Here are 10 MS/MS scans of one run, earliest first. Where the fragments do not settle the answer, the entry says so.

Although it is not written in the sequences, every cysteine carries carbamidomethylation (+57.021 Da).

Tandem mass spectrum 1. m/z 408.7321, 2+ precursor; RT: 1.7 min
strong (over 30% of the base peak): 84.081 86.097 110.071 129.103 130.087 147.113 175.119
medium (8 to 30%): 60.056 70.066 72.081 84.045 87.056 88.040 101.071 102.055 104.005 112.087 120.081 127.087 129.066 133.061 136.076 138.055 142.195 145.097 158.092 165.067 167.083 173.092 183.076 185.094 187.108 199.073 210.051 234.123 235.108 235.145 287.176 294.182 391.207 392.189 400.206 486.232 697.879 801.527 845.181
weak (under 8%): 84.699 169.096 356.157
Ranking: unassigned

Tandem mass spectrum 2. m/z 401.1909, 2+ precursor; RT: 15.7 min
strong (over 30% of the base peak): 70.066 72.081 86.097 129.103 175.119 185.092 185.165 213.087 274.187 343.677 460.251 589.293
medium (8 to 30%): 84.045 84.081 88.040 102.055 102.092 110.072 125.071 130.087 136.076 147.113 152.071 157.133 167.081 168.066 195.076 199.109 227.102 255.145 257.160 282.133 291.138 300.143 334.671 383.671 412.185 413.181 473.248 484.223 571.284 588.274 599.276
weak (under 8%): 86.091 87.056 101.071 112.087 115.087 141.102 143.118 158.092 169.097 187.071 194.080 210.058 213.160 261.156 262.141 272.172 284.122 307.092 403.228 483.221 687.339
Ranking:
1. DPEGEVR - confident, 98%
Modified residues: none
Share of listed intensity explained: 57%
Species: Caenorhabditis elegans
Peaks accounted for: 70.066 imm(P); 72.081 imm(V); 84.045 imm(E-H2O); 88.040 a1; 102.055 imm(E); 112.087 imm(R-NH3); 158.092 y1-NH3; 175.119 y1; 185.092 a2; 187.071 internal EG; 195.076 b2-H2O; 199.109 internal PE-CO; 213.087 b2; 227.102 internal PE; 257.160 y2-NH3; 274.187 y2; 284.122 internal PEG; 334.671 y6-H2O²⁺; 343.677 y6²⁺; 403.228 y3; 460.251 y4; 571.284 y5-H2O; 589.293 y5

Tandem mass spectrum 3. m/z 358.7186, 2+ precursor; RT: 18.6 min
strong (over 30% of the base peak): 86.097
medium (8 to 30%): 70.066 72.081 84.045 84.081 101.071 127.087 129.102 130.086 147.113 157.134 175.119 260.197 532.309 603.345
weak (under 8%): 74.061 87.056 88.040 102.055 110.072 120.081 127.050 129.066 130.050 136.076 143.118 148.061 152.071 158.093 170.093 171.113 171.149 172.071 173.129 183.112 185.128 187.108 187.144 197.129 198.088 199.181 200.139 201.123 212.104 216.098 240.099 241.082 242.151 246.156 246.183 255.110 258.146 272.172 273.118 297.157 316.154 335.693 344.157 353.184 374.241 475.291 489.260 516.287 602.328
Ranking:
1. LAGSQLK - likely, 75%
Peaks accounted for: 84.045 imm(Q-NH3); 84.081 imm(K-NH3); 86.097 imm(L/I); 101.071 imm(Q); 129.066 internal AG; 129.102 y1-H2O; 130.086 y1-NH3; 147.113 y1; 157.134 a2; 185.128 b2; 198.088 internal SQ-H2O; 216.098 internal SQ; 242.151 b3; 255.110 internal GSQ-H2O; 258.146 y5-NH3²⁺; 260.197 y2; 273.118 internal GSQ; 344.157 internal AGSQ; 475.291 y4; 532.309 y5; 603.345 y6

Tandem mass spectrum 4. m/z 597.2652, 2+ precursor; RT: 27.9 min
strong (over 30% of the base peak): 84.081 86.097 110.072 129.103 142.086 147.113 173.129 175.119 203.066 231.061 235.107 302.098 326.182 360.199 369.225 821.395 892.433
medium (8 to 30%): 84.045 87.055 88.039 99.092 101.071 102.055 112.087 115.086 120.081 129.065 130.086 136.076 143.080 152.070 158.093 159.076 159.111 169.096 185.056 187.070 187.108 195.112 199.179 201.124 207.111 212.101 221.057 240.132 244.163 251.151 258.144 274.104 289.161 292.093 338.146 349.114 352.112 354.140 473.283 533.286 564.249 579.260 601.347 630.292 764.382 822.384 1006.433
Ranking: unassigned

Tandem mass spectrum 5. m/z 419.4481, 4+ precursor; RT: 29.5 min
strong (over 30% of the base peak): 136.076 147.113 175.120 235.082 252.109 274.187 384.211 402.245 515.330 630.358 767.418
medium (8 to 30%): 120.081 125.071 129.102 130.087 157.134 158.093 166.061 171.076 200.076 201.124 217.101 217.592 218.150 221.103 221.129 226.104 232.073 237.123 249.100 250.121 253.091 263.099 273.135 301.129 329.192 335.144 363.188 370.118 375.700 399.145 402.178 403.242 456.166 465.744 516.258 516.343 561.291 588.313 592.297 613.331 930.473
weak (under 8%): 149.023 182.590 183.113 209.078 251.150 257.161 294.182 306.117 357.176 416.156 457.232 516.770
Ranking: unidentified

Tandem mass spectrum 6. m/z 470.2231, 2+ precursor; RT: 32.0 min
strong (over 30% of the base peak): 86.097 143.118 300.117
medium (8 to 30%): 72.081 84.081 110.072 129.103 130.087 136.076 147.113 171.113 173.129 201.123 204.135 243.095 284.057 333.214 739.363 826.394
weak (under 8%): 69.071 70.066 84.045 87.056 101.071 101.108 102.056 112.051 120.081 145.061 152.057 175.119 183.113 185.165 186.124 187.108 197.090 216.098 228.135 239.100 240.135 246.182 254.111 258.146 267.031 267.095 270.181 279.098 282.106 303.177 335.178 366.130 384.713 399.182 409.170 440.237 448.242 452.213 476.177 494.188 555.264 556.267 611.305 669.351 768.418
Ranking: none found
Several fragments fit a peptide of similar m/z: ISGAYDSVK/2 at m/z 470.24, with 147.113 y1; 201.123 b2; 246.182 y2; 258.146 b3; 333.214 y3; 448.242 y4; 611.305 y5; 739.363 y7; 826.394 y8

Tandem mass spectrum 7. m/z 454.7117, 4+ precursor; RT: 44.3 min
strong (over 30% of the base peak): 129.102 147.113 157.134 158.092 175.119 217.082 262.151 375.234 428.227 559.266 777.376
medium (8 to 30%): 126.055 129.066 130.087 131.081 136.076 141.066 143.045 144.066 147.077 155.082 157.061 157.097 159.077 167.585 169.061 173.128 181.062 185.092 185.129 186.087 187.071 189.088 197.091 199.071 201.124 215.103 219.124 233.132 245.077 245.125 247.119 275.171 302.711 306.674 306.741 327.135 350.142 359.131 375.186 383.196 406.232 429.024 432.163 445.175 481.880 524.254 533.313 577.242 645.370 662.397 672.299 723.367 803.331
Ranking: no confident match

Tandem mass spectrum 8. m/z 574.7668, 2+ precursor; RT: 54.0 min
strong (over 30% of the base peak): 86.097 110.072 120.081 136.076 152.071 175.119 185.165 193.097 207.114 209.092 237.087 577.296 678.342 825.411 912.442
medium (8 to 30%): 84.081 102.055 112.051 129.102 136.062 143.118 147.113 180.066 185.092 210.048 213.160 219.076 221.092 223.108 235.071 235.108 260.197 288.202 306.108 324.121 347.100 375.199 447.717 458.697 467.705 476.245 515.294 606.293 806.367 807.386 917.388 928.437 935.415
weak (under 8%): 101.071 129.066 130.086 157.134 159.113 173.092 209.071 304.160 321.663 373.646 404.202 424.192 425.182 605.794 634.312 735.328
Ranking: no reliable match

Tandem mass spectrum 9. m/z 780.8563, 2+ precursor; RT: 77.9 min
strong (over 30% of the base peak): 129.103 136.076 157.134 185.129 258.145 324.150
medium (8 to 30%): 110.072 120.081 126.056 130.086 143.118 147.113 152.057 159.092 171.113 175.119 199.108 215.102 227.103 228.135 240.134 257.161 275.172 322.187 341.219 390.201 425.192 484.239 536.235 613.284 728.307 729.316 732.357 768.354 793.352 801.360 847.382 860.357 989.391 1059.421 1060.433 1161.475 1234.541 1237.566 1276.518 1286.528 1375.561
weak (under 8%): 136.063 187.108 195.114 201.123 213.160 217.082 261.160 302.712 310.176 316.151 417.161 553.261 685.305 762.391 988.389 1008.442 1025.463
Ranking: not identified

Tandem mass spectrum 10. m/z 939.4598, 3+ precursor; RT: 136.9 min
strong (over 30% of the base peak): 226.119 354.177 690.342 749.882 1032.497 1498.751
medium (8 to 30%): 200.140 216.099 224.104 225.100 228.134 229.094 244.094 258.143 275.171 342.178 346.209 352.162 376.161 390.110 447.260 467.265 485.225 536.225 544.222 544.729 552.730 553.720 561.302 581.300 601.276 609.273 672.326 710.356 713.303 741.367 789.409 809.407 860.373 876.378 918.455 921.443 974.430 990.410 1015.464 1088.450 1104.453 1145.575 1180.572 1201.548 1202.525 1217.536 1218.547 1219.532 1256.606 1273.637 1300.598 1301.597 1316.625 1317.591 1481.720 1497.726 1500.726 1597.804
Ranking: no reliable match

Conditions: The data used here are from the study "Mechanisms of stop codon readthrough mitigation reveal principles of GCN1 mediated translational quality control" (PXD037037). The study's record names Caenorhabditis elegans and Homo sapiens. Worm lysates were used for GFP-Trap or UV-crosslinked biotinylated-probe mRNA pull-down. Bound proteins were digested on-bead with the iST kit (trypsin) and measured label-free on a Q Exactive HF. The proteins had been digested by trypsin. For these measurements the instrument was Q Exactive HF and fragmentation was done by HCD.